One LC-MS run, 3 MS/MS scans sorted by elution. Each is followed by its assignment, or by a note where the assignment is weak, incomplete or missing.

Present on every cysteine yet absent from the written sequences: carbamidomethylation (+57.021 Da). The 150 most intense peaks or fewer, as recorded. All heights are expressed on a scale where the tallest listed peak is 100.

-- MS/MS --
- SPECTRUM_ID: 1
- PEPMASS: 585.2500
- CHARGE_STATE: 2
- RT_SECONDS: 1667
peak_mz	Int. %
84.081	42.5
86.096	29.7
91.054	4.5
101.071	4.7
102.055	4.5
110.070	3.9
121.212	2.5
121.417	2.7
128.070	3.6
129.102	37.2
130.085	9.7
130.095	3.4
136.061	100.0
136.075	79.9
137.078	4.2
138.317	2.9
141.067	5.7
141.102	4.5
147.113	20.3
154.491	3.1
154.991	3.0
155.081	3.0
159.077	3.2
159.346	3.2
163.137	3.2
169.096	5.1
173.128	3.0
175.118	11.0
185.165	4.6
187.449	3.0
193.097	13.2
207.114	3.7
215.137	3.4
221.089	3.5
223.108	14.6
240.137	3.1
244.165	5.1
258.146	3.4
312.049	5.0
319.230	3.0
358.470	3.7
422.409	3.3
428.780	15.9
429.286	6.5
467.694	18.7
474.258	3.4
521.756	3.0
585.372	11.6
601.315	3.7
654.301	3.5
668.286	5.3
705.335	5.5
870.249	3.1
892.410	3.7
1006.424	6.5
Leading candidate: YGDETDDNIK
How sure: 50%
Explained peaks: 84.081 = immonium K-NH3; 86.096 = immonium L/I; 102.055 = immonium E; 129.102 = y1-H2O; 130.085 = y1-NH3; 136.075 = immonium Y; 137.078 = immonium Y 13C; 147.113 = y1; 193.097 = a2; 221.089 = b2; 705.335 = y6; 1006.424 = y9

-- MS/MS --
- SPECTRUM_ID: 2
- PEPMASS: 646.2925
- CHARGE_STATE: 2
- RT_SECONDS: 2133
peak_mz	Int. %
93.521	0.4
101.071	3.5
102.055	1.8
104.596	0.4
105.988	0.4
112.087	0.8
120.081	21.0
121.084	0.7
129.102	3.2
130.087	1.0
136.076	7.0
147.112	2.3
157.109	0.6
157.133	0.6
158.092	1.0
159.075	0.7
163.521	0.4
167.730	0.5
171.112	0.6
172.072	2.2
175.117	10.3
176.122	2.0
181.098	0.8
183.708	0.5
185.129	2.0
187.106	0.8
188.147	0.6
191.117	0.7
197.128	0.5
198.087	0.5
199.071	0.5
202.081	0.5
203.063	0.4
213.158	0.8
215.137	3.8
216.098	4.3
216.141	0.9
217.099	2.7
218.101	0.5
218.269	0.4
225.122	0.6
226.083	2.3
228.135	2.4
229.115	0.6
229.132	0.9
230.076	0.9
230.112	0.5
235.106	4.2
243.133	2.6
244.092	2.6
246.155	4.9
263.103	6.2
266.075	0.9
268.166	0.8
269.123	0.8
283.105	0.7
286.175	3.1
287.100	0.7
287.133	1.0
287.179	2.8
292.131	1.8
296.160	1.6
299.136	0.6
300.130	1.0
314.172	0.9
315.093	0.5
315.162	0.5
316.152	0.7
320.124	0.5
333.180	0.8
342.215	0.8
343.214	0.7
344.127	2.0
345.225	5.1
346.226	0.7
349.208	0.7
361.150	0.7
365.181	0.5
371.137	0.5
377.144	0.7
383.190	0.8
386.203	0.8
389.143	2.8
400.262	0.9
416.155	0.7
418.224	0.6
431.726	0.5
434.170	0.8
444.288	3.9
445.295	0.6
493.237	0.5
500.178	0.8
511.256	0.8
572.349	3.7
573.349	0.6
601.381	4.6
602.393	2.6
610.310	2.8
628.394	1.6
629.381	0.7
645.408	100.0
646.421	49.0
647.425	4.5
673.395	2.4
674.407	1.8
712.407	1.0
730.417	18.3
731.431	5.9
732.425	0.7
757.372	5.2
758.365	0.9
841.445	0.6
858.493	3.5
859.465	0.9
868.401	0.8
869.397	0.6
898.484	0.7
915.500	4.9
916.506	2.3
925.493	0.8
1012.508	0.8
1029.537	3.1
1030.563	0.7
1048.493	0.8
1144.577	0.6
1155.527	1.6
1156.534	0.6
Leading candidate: ENYQFSSSTTK
How sure: 70%
Explained peaks: 101.071 = immonium Q; 102.055 = a1; 120.081 = immonium F; 121.084 = immonium F 13C; 129.102 = y1-H2O; 130.087 = y1-NH3; 136.076 = immonium Y; 147.112 = y1; 216.098 = a2; 226.083 = b2-H2O; 244.092 = b2; 349.208 = y3; 389.143 = b3-H2O; 757.372 = y7; 868.401 = y8-NH3; 869.397 = y8-NH3 13C; 1048.493 = y9

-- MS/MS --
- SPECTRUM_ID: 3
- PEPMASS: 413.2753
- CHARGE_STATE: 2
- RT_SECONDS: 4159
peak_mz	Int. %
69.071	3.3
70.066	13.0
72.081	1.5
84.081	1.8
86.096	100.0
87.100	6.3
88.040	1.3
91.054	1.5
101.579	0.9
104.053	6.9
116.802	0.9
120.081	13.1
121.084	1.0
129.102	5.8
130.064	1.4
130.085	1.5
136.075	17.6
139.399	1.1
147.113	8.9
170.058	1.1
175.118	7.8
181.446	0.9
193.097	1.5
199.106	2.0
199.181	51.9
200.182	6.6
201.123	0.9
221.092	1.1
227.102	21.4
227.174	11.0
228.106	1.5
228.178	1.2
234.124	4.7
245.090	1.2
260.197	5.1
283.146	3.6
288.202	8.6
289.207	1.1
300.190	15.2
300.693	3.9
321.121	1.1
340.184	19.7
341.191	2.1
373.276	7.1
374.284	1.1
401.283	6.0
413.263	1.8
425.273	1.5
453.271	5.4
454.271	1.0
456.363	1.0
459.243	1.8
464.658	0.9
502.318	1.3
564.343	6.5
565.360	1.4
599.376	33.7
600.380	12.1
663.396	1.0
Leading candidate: ILPEIIK
How sure: 50%
Runners-up: ILPEILK (prob. 25%)
The sequence fits with Ile and with Leu.
Explained peaks, assuming the first: 70.066 = immonium P; 84.081 = immonium K-NH3; 86.096 = immonium L/I; 87.100 = immonium L/I 13C; 129.102 = y1-H2O; 130.085 = y1-NH3; 147.113 = y1; 199.106 = int PE-CO; 199.181 = a2; 200.182 = a2 13C; 227.102 = int PE; 227.174 = b2; 228.106 = int PE 13C; 228.178 = b2 13C; 260.197 = y2; 300.190 = y5++; 300.693 = y5++ 13C; 340.184 = int LPE; 373.276 = y3; 425.273 = a4; 453.271 = b4; 454.271 = b4 13C; 502.318 = y4; 599.376 = y5; 600.380 = y5 13C

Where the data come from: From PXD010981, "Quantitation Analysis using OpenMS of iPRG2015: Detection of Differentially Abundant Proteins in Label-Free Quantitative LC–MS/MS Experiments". The sample is from Saccharomyces cerevisiae. Benchmark study testing how statistical analysis affects the detection of differentially abundant proteins in label-free LC-MS/MS. Four samples with a constant yeast tryptic digest background were spiked with six proteins at different known amounts, and each sample was analysed in three acquisitions. This project holds the OpenMS analysis exported to mzTab. Sample conditions: strain: S288c (ATCC 204508); material: tryptic digest of whole cells with spiked-in protein digests; spike-in mixture: sample 1. Proteins were digested with trypsin. Instrument: Q Exactive, HCD.